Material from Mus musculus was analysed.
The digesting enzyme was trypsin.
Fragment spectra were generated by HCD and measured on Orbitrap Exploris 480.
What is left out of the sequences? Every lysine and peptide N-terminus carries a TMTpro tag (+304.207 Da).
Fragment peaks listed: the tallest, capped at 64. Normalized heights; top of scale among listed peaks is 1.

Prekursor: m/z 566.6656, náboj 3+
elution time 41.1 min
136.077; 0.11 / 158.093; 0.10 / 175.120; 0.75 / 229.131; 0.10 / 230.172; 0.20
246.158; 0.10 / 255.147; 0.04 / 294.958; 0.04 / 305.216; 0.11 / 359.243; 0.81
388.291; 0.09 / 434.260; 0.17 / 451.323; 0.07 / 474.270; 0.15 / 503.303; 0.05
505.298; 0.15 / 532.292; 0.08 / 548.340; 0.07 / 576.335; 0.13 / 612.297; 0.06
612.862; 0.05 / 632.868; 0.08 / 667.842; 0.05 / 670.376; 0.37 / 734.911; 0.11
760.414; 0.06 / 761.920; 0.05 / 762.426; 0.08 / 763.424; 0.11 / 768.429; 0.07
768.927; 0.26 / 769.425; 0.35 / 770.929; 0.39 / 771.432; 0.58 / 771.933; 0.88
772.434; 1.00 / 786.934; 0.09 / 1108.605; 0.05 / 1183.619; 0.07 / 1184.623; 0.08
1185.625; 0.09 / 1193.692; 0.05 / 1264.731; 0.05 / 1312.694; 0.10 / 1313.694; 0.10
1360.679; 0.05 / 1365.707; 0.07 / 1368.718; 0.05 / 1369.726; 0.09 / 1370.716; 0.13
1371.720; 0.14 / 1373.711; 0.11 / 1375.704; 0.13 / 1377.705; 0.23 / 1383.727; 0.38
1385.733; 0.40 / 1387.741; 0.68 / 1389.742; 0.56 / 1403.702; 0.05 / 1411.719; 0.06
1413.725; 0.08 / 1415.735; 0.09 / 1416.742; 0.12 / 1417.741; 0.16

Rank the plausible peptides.
EAASKEDLAR (99%)

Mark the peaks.
158.093: y1-NH3; 175.120: y1; 229.131: y2-NH3; 246.158: y2; 305.216: intact tag; 359.243: y3; 434.260: b1; 474.270: y4; 505.298: b2; 548.340: b5^2; 576.335: b3; 612.862: b6^2; 632.868: y9^2; 670.376: b7^2; 1193.692: y8; 1264.731: y9

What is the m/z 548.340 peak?
What appears at m/z 548.340 is b5^2, namely the first 5 residues (EAASK), charge 2+.

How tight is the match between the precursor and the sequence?
Theory gives m/z 566.6608; the error is then +8.5 ppm.